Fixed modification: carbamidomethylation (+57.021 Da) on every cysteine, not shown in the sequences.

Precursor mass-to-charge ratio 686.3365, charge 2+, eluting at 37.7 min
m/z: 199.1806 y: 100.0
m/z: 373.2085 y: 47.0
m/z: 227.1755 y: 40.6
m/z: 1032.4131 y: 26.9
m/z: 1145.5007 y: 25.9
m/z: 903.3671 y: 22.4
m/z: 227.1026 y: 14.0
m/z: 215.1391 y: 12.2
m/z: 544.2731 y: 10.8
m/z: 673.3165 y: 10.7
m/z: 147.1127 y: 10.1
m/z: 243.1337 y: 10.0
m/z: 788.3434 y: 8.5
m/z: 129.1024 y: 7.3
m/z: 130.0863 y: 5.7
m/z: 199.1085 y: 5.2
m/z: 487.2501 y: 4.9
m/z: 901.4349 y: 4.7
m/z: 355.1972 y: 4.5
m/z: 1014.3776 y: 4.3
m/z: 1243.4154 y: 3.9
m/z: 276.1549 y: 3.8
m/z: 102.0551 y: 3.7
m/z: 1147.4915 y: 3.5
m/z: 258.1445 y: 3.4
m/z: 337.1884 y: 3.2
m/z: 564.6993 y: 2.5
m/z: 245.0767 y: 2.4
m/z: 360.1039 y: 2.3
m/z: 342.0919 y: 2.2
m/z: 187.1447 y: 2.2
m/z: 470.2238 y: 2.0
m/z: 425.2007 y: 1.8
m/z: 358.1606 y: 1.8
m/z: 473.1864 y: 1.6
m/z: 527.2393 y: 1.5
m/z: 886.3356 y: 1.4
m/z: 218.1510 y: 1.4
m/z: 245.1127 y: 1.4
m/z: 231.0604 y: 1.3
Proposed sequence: LIIEDDEGNPEK, probability 0.99
Calculated mass: 1370.6565 Da; Intensity explained: 93%; Cleavages seen: 10 of 11; Precursor neutral mass: 1370.658 Da; Order not fixed by the main ion series: none
Peak assignments: y1 = 147.1127, y2 = 276.1549, y3 = 373.2085, y4 = 487.2501, y5 = 544.2731, y6 = 673.3165, y7 = 788.3434, y8 = 903.3671, y9 = 1032.4131, y10 = 1145.5007, b2 = 227.1755, y1-H2O = 129.1024, y1-NH3 = 130.0863, y2-H2O = 258.1445, y3-H2O = 355.1972, y4-NH3 = 470.2238, y8-NH3 = 886.3356, a2 = 199.1806, int PE-CO = 199.1085, int IE-CO = 215.1391, int PE = 227.1026, int DD = 231.0604, int IE = 243.1337, int ED = 245.0767, int EDD-H2O = 342.0919, int IED = 358.1606, int EDD = 360.1039, int IEDD = 473.1864, Imm-E = 102.0551

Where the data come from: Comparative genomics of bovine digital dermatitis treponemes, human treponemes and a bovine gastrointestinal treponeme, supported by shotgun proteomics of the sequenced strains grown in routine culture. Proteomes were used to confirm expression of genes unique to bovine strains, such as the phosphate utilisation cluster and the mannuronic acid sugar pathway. Recorded for this sample: material: cell pellet. The digesting enzyme was trypsin. The instrument was Q Exactive.